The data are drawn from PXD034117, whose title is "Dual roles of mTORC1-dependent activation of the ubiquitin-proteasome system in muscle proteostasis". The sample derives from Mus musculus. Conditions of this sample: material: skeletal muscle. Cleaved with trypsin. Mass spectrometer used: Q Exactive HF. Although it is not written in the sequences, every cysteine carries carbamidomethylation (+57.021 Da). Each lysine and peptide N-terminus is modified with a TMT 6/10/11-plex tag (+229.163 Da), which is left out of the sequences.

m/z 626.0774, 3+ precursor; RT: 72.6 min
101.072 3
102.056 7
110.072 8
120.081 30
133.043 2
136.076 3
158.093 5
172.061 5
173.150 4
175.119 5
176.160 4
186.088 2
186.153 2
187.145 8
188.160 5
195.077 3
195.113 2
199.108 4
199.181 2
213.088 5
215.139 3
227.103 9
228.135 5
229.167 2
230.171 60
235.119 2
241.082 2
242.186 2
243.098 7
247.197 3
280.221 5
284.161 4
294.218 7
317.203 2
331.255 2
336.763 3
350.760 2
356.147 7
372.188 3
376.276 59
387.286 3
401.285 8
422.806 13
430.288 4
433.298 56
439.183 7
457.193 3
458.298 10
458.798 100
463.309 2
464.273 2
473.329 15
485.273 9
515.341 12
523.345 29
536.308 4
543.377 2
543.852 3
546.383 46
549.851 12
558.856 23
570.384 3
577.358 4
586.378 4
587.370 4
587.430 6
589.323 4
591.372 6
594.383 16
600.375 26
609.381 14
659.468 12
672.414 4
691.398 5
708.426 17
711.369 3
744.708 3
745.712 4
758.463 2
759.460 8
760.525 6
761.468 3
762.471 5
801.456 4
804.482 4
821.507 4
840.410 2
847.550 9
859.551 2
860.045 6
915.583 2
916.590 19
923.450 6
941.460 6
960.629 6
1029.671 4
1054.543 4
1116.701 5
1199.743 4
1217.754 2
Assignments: LT-CO internal at 187.145; LT internal at 215.139; cleaved tag at 230.171; b1++ at 294.218; b2++ at 350.760; y1 at 376.276; b3++ at 401.285; y2 at 433.298; b4++ at 458.798; b5++ at 515.341; y3 at 546.383; b6-H2O++ at 549.851; b6++ at 558.856; b1 at 587.430; b7-H2O++ at 600.375; b7++ at 609.381; y4 at 659.468; y6 at 847.550; b4 at 916.590; y7 at 960.629; b5 at 1029.671; b6 at 1116.701; b7-H2O at 1199.743; b7 at 1217.754
Likeliest peptide: KLTDISTIIGK (high, 99%)
Monoisotopic mass: 1875.2013 Da
Mass error: +4.8 ppm
Matched intensity: 56%
Bond coverage: 10 of 10
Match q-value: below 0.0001
Taxon: Mus musculus
Order not shown by the fragments: none